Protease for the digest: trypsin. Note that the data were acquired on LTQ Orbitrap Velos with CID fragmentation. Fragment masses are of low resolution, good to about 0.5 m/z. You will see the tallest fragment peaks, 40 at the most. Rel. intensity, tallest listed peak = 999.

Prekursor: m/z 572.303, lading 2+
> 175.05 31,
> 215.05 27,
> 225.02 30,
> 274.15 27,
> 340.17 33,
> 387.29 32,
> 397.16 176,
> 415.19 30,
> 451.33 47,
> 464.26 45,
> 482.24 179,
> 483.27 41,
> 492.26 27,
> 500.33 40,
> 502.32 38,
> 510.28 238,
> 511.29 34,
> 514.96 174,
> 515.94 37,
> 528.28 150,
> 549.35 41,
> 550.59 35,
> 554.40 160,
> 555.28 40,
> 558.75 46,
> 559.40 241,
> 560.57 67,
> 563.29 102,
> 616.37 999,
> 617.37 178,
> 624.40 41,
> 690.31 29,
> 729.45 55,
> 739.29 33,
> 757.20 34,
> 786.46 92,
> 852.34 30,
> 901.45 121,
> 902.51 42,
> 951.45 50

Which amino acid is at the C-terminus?
That is arginine (R).

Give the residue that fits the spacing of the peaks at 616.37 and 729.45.
The gap is 113.08, which matches leucine or isoleucine (L/I), residue mass 113.08.

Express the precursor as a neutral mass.
By the relation M = (m/z − 1.00728) × 2, M is 1142.591 Da.

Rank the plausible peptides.
1) ELDGLGGDLVR (99%)

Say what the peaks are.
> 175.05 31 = y1,
> 215.05 27 = ?,
> 225.02 30 = ?,
> 274.15 27 = y2,
> 340.17 33 = b3-H2O,
> 387.29 32 = ?,
> 397.16 176 = b4-H2O,
> 415.19 30 = b4,
> 451.33 47 = y9(2+),
> 464.26 45 = ?,
> 482.24 179 = ?,
> 483.27 41 = ?,
> 492.26 27 = ?,
> 500.33 40 = a5,
> 502.32 38 = y4,
> 510.28 238 = b5-H2O,
> 511.29 34 = ?,
> 514.96 174 = ?,
> 515.94 37 = ?,
> 528.28 150 = b5,
> 549.35 41 = ?,
> 550.59 35 = ?,
> 554.40 160 = ?,
> 555.28 40 = ?,
> 558.75 46 = ?,
> 559.40 241 = y5,
> 560.57 67 = y5 13C,
> 563.29 102 = p-H2O(2+),
> 616.37 999 = y6,
> 617.37 178 = y6 13C,
> 624.40 41 = b7-H2O,
> 690.31 29 = ?,
> 729.45 55 = y7,
> 739.29 33 = b8-H2O,
> 757.20 34 = ?,
> 786.46 92 = y8,
> 852.34 30 = b9-H2O,
> 901.45 121 = y9,
> 902.51 42 = y9 13C,
> 951.45 50 = b10-H2O